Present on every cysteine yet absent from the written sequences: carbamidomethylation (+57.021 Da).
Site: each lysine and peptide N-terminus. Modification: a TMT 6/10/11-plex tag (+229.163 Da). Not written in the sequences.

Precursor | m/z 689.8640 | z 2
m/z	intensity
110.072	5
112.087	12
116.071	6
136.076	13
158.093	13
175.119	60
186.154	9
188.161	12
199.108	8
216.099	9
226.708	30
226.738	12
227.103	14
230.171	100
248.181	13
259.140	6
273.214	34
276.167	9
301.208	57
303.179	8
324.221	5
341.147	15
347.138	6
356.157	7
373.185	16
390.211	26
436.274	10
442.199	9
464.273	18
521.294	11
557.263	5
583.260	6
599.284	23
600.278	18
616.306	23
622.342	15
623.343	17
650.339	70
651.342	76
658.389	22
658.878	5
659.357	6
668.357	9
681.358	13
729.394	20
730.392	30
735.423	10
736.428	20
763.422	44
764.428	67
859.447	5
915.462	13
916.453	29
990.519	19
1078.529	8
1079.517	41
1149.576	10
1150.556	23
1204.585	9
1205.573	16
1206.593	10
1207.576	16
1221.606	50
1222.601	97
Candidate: AYGELPENTR, probability 0.90
Molecular formula: C57[13C]4H96N15[15N]O20
Theoretical neutral mass: 1377.7091 Da
Explained intensity: 48%
Bonds covered: 8 of 9
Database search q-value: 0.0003
Measured neutral mass: 1377.713 Da
Stretches of unproven order: P6-E7
Identified fragments: y1 at 175.119, y2 at 276.167, y3 at 390.211, y5 at 616.306, y6 at 729.394, y8 at 915.462, y9 at 1078.529, b1 at 301.208, b2 at 464.273, b3 at 521.294, b4 at 650.339, b5 at 763.422, y1-NH3 at 158.093, y2-NH3 at 259.140, y3-NH3 at 373.185, y5-NH3 at 599.284, a1 at 273.214, a2 at 436.274, a4 at 622.342, a5 at 735.423, parent-NH3^2+ at 681.358, PEN internal at 341.147, PENT internal at 442.199, immonium R-NH3 at 112.087, immonium Y at 136.076, whole tag at 230.171, y5-NH3 13C at 600.278

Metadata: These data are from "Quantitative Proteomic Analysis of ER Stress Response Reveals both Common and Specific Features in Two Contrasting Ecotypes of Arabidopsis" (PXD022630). Derived from Arabidopsis thaliana. Conditions of this sample: material: whole seedlings. The digestion used trypsin. Instrument: Q Exactive, HCD.